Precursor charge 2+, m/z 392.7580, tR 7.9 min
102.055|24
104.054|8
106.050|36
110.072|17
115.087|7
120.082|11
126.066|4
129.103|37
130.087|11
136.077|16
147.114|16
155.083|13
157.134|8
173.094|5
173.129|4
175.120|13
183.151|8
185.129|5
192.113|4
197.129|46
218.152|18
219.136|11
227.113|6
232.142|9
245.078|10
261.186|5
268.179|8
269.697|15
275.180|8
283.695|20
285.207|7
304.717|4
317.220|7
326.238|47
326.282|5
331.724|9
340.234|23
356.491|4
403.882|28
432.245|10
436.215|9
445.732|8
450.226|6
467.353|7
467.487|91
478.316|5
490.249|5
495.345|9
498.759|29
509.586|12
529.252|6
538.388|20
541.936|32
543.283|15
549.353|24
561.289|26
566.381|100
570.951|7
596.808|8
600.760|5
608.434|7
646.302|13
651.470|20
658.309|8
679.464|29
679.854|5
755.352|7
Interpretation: KRPLALS
Posterior probability: 80%
Measured neutral mass: 783.501 Da
Interpreted peaks: y1+ +S 106.050; y2+ +L 219.136; b2+ +KR 285.207; b4+ +PL 495.345; b5+ +A 566.381; b5++ 283.695; b6+ +L 679.464; b6++ 340.234; b2-NH3+ 268.179; b4-NH3+ 478.316; b5-NH3+ 549.353; b5-NH3++ 275.180; b6-NH3++ 331.724; a5+ 538.388; a6+ 651.470

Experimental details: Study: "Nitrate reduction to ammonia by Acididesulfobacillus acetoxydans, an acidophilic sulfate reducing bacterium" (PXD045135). Origin (species): Acididesulfobacillus acetoxydans. Protease used: trypsin. Spectra were acquired by HCD fragmentation; the instrument was Orbitrap Exploris 480.